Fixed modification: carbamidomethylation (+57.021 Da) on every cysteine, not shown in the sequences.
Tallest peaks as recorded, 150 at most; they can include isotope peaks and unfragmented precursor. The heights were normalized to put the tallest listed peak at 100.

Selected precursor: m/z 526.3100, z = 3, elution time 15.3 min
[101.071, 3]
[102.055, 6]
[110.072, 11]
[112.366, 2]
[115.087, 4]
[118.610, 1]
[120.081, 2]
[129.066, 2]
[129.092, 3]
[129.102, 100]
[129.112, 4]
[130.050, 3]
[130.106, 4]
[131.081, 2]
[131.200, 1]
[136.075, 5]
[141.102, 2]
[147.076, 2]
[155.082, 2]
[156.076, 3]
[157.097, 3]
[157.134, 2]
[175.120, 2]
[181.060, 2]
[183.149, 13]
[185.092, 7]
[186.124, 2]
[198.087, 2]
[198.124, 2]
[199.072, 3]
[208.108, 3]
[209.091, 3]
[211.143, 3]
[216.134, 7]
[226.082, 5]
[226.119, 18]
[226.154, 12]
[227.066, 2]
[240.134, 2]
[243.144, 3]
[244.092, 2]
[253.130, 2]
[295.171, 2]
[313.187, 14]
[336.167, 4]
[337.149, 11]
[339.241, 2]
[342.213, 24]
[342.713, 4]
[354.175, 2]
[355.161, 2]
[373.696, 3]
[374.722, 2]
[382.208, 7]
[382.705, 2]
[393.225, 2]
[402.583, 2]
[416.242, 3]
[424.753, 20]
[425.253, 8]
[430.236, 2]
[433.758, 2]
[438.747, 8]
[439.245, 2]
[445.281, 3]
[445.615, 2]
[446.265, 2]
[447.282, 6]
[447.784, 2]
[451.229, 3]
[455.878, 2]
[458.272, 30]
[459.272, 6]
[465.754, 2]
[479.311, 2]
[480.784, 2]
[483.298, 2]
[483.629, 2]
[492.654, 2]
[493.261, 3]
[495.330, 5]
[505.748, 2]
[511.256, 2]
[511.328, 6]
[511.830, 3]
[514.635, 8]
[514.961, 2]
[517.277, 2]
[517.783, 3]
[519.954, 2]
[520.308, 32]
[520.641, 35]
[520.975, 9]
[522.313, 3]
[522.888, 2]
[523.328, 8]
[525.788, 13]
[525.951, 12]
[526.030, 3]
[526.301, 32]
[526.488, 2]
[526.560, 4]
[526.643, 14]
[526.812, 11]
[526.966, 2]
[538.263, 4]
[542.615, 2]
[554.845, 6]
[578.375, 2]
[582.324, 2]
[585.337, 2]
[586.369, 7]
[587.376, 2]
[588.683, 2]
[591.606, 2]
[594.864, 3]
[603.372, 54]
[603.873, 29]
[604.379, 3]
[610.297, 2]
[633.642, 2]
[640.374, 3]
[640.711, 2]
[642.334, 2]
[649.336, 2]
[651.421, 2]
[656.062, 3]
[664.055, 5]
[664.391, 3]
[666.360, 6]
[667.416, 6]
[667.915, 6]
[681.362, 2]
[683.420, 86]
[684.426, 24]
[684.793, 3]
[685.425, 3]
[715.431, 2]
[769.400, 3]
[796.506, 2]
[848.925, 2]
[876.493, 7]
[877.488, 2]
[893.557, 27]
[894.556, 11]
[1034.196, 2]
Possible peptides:
  ENKPSKPIPKPRVS	0.99
PTMs: none; Chemical formula: C70H121N21O20; Monoisotopic mass: 1575.9097 Da; Error: -1.0 ppm; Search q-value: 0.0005; Protein: Ankyrin repeat and sterile alpha motif domain-containing protein 1B (ANKS1B, Q7Z6G8); Residues: 1206-1219; Observed mass: 1575.908 Da; Termini: one end was not made by the enzyme
Identified fragments: 102.055: a1; 129.112: R immonium; 157.097: PS-CO internal; 183.149: PI-CO internal; 185.092: PS internal; 198.124: SK-H2O internal; 211.143: PI internal; 216.134: SK internal; 226.082: b2-H2O; 226.119: b4-H2O²⁺; 226.154: KP internal; 227.066: b2-NH3; 243.144: NK internal; 244.092: b2; 313.187: KPS internal; 339.241: KPI internal; 342.213: y6²⁺; 342.713: y6²⁺ M+1; 354.175: b3-H2O; 355.161: b3-NH3; 382.208: b7-H2O²⁺; 402.583: y11³⁺; 438.747: b8-H2O²⁺; 439.245: b8-H2O²⁺ M+1; 445.281: y12³⁺; 445.615: y12³⁺ M+1; 447.282: y8²⁺; 447.784: y8²⁺ M+1; 451.229: b4-H2O; 458.272: y4; 459.272: y4 M+1; 479.311: PKPR internal; 483.298: y13³⁺; 483.629: y13³⁺ M+1; 511.328: y9²⁺; 511.830: y9²⁺ M+1; 520.308: prec-H2O³⁺; 520.641: prec-H2O³⁺ M+1; 520.975: prec-H2O³⁺ M+2; 538.263: b5-H2O; 554.845: y10²⁺; 578.375: PKPRV internal; 586.369: y5; 587.376: y5 M+1; 594.864: y11-NH3²⁺; 603.372: y11²⁺; 603.873: y11²⁺ M+1; 604.379: y11²⁺ M+2; 666.360: b6-H2O; 667.416: y12²⁺; 667.915: y12²⁺ M+1; 683.420: y6; 684.426: y6 M+1; 685.425: y6 M+2; 715.431: y13-H2O²⁺; 796.506: y7; 876.493: b8-H2O; 893.557: y8; 894.556: y8 M+1

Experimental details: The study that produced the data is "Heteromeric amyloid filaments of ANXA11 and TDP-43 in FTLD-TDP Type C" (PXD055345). Organism: Homo sapiens. Experimental condition: material: prefrontal cortex, sarkosyl-insoluble filament extract; clinical group: FTLD-TDP type C; extract: sarkosyl-insoluble, chymotrypsin digest; fraction: 3. Digested with chymotrypsin. Instrument used: Q Exactive Plus. Fragmentation used: HCD.